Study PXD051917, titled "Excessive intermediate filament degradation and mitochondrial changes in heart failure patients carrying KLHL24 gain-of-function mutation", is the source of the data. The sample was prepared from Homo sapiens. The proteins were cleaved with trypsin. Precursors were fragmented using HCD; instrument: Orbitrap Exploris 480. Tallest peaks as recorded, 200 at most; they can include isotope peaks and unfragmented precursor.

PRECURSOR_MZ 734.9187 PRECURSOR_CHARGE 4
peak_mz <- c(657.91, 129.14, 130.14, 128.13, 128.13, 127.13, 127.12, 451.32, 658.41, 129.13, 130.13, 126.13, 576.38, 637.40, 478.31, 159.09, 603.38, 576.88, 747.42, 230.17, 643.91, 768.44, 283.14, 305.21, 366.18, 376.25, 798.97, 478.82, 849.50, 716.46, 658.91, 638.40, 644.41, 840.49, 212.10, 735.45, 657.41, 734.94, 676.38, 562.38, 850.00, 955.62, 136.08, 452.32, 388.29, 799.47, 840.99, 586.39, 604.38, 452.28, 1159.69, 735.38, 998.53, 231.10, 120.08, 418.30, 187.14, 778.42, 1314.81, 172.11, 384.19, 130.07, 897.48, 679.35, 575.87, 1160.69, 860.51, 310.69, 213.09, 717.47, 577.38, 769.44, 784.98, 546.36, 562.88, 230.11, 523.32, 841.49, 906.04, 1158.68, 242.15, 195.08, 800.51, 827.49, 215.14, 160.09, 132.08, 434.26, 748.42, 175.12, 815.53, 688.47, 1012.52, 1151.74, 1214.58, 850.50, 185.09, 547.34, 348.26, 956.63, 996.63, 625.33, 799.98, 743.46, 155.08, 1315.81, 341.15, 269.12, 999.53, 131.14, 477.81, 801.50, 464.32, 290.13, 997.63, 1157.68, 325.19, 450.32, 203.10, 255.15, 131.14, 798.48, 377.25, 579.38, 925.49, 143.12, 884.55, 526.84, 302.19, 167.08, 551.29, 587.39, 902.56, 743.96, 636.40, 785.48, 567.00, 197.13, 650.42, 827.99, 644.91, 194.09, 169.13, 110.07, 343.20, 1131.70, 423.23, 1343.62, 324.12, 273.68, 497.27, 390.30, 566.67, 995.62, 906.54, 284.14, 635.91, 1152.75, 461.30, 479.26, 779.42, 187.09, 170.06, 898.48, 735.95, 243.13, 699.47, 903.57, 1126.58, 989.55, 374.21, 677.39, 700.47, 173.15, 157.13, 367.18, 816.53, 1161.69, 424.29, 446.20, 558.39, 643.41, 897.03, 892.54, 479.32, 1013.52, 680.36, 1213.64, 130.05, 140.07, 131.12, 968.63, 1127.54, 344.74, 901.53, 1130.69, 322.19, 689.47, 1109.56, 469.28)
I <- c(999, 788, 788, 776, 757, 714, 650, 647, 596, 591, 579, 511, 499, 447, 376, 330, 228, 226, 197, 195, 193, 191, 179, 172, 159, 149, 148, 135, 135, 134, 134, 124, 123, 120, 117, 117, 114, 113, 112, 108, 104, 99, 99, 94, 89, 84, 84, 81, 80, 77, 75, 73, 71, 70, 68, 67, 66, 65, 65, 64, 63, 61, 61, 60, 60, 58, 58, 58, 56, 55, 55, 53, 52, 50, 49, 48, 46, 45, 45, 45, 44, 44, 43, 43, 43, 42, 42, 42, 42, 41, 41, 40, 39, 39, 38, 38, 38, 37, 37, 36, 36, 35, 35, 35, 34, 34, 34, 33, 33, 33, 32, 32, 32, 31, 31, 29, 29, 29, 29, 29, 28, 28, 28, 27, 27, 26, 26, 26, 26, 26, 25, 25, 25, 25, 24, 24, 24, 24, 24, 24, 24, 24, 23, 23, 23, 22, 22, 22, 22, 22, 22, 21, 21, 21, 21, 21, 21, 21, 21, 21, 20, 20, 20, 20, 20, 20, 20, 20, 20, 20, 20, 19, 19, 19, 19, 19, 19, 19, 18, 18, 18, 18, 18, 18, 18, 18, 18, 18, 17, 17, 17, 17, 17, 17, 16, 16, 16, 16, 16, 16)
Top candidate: [TMTpro]-FAK[TMTpro]PVYPGQTLQTEMWK[TMTpro]
Estimated confidence: confident
Calculated monoisotopic mass: 2935.6452 Da
Error: +0.2 ppm
Matched intensity: 72%
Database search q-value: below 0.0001
Protein: Peroxisomal multifunctional enzyme type 2 (HSD17B4, P51659)
Residues: 563-579
Species: Homo sapiens
Measured neutral mass: 2935.646 Da
Ions assigned:
mz,ion
657.91,b6²⁺
129.14,reporter ion
130.14,reporter ion
128.13,reporter ion
128.13,reporter ion
127.13,reporter ion
127.12,reporter ion
451.32,y1
658.41,b6²⁺ 13C
129.13,reporter ion
130.13,reporter ion
126.13,reporter ion
576.38,b5²⁺
637.40,y2
478.31,b3²⁺
159.09,W immonium
576.88,b5²⁺ 13C
768.44,y3
283.14,PGQ internal
305.21,intact tag
798.97,b9²⁺
478.82,b3²⁺ 13C
849.50,b10²⁺
658.91,b6²⁺ 13C2
638.40,y2 13C
840.49,b10-H2O²⁺
212.10,QT-H2O internal
850.00,b10²⁺ 13C
955.62,b3
136.08,Y immonium
452.32,y1 13C
799.47,b9²⁺ 13C
840.99,b10-H2O²⁺ 13C
452.28,b1
998.53,y5
231.10,TE internal
120.08,F immonium
187.14,TL-CO internal
1314.81,b6
384.19,PGQT internal
897.48,y4
310.69,y2-NH3²⁺
213.09,TE-H2O internal
577.38,b5²⁺ 13C2
769.44,y3 13C
230.11,QT internal
523.32,b2
841.49,b10-H2O²⁺ 13C2
906.04,b11²⁺
242.15,LQ internal
215.14,TL internal
160.09,W immonium 13C
1151.74,b5
850.50,b10²⁺ 13C2
956.63,b3 13C
625.33,PGQTLQ internal
799.98,b9²⁺ 13C2
155.08,PG internal
1315.81,b6 13C
999.53,y5 13C
131.14,reporter ion
325.19,QTL-H2O internal
203.10,TE-CO internal
131.14,reporter ion
526.84,b4²⁺
197.13,PV internal
169.13,PV-CO internal
343.20,QTL internal
497.27,PGQTL internal
906.54,b11²⁺ 13C
284.14,PGQ internal 13C
1152.75,b5 13C
898.48,y4 13C
1126.58,y6
424.29,a1
446.20,YPGQ internal
897.03,b11-H2O²⁺
479.32,b3²⁺ 13C2
1109.56,y6-NH3
Looks chimeric with: [TMTpro]-EIEAIESDSFVQQTFR, 3+, precursor 735.05. Ions: y1 175.12, y2 322.19, y3 423.23, y4 551.29, b3 676.38, y5 679.35, b4 747.42, y6 778.42, b5 860.51, y7 925.49, b6 989.55, y8 1012.52, y10 1214.58, y11 1343.62